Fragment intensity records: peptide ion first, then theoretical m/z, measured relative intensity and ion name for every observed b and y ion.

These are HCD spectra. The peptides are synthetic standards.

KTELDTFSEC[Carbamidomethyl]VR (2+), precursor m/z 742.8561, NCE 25
175.12 / 16 = y1
230.15 / 23 = b2
274.19 / 5 = y2
359.19 / 22 = b3
434.22 / 16 = y3
472.28 / 25 = b4
563.26 / 12 = y4
563.76 / 2 = y9^2
587.30 / 61 = b5
606.27 / 2 = b10^2
628.28 / 2 = y10^2
650.29 / 45 = y5
678.81 / 11 = y11^2
688.35 / 16 = b6
797.36 / 43 = y6
835.42 / 14 = b7
898.41 / 98 = y7
922.45 / 6 = b8
1013.44 / 86 = y8
1051.49 / 9 = b9
1126.52 / 54 = y9
1255.56 / 77 = y10
1310.59 / 8 = b11
1356.61 / 100 = y11

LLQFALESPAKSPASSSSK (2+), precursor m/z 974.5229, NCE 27
147.11 / 9 = y1
227.18 / 8 = b2
234.14 / 17 = y2
321.18 / 14 = y3
355.23 / 40 = b3
408.21 / 18 = y4
495.24 / 17 = y5
502.30 / 17 = b4
573.34 / 37 = b5
643.36 / 7 = b12^2
663.33 / 45 = y7
686.42 / 19 = b6
688.36 / 7 = y14^2
723.88 / 18 = y15^2
750.36 / 37 = y8
797.41 / 32 = y16^2
815.47 / 19 = b7
861.44 / 42 = y17^2
878.46 / 11 = y9
902.50 / 16 = b8
949.49 / 10 = y10
1046.55 / 100 = y11
1133.58 / 71 = y12
1262.62 / 66 = y13
1285.72 / 16 = b12
1375.71 / 36 = y14
1446.74 / 26 = y15
1593.81 / 15 = y16

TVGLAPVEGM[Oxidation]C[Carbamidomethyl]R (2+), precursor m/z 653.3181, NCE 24
175.12 / 4 = y1
201.12 / 16 = b2
258.14 / 15 = b3
371.23 / 12 = b4
432.69 / 31 = y7^2
442.27 / 27 = b5
468.21 / 11 = y8^2
539.21 / 3 = y4
553.26 / 11 = y10^2
602.79 / 2 = y11^2
668.25 / 4 = y5
864.37 / 100 = y7
935.41 / 29 = y8
1105.51 / 18 = y10

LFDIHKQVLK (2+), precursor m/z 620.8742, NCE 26
147.11 / 83 = y1
260.20 / 43 = y2
261.16 / 44 = b2
359.27 / 11 = y3
376.19 / 77 = b3
433.28 / 43 = y7^2
487.32 / 20 = y4
490.80 / 100 = y8^2
547.82 / 37 = b9^2
564.33 / 94 = y9^2
615.42 / 55 = y5
626.33 / 40 = b5
752.48 / 96 = y6
754.42 / 25 = b6
865.56 / 28 = y7
882.48 / 17 = b7
980.59 / 87 = y8
981.55 / 84 = b8
1094.64 / 56 = b9

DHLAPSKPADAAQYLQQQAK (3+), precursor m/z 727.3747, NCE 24
147.11 / 15 = y1
253.09 / 75 = b2
366.18 / 60 = b3
437.21 / 60 = b4
474.27 / 12 = y4
503.77 / 7 = y8^2
516.76 / 12 = b10^2
552.28 / 11 = b11^2
587.80 / 18 = b12^2
602.33 / 21 = y5
651.83 / 25 = b13^2
715.41 / 26 = y6
733.36 / 44 = b14^2
749.39 / 12 = b7
789.90 / 9 = b15^2
853.93 / 13 = b16^2
872.45 / 100 = y16^2
878.47 / 43 = y7
907.97 / 83 = y17^2
964.52 / 64 = y18^2
1006.53 / 16 = y8
1077.57 / 13 = y9

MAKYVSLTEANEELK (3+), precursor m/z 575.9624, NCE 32
147.11 / 32 = y1
203.08 / 11 = b2
260.20 / 35 = y2
297.16 / 2 = b5^2
316.67 / 2 = y5^2
331.18 / 10 = b3
340.68 / 2 = b6^2
352.18 / 1 = y6^2
389.24 / 23 = y3
397.22 / 3 = b7^2
447.74 / 5 = b8^2
467.23 / 7 = y8^2
494.24 / 16 = b4
512.26 / 2 = b9^2
518.28 / 19 = y4
547.78 / 1 = b10^2
567.29 / 3 = y10^2
593.31 / 18 = b5
632.33 / 48 = y5
680.34 / 35 = b6
703.36 / 100 = y6
762.40 / 3 = y13^2
793.43 / 21 = b7
797.92 / 3 = y14^2
832.40 / 64 = y7
894.48 / 3 = b8
933.45 / 54 = y8
1023.52 / 2 = b9
1046.54 / 3 = y9
1133.57 / 3 = y10

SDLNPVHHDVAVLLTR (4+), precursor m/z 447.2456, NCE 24
175.12 / 7 = y1
195.13 / 5 = y3^2
203.07 / 9 = b2
251.67 / 10 = y4^2
276.17 / 33 = y2
301.21 / 1 = y5^2
316.15 / 5 = b3
339.16 / 2 = b9^3
372.18 / 3 = b10^3
389.25 / 78 = y3
395.86 / 3 = b11^3
430.19 / 5 = b4
452.93 / 1 = y12^3
490.94 / 2 = y13^3
502.33 / 61 = y4
508.23 / 21 = b9^2
512.30 / 2 = y9^2
528.64 / 1 = y14^3
557.77 / 33 = b10^2
580.83 / 5 = y10^2
593.29 / 100 = b11^2
601.40 / 11 = y5
626.31 / 1 = b6
642.82 / 27 = b12^2
672.44 / 5 = y6
678.89 / 15 = y12^2
699.36 / 3 = b13^2
735.91 / 1 = y13^2
900.43 / 1 = b8
1015.46 / 1 = b9
1185.56 / 3 = b11

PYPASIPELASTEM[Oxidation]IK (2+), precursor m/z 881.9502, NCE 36
147.11 / 6 = y1
260.20 / 6 = y2
261.12 / 61 = b2
358.18 / 11 = b3
407.23 / 15 = y3
429.21 / 19 = b4
516.25 / 11 = b5
536.27 / 9 = y4
567.79 / 7 = y10^2
629.33 / 2 = b6
637.32 / 12 = y5
724.35 / 22 = y6
795.39 / 19 = y7
908.48 / 12 = y8
1037.52 / 6 = y9
1134.57 / 100 = y10
1247.66 / 5 = y11
1334.69 / 6 = y12
1502.78 / 4 = y14

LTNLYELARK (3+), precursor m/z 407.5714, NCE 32
147.11 / 6 = y1
187.63 / 1 = y3^2
215.14 / 18 = b2
244.17 / 5 = y4^2
303.21 / 6 = y2
308.69 / 1 = y5^2
329.18 / 31 = b3
374.25 / 26 = y3
390.22 / 12 = y6^2
442.27 / 3 = b4
446.77 / 10 = y7^2
487.34 / 48 = y4
503.79 / 9 = y8^2
554.31 / 11 = y9^2
605.33 / 1 = b5
616.38 / 78 = y5
779.44 / 100 = y6
892.53 / 28 = y7
1006.57 / 2 = y8

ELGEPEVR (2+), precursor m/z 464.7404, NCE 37
175.12 / 27 = y1
243.13 / 4 = b2
250.65 / 19 = y4^2
274.19 / 44 = y2
300.16 / 3 = b3
403.23 / 6 = y3
500.28 / 100 = y4
686.35 / 48 = y6
799.43 / 3 = y7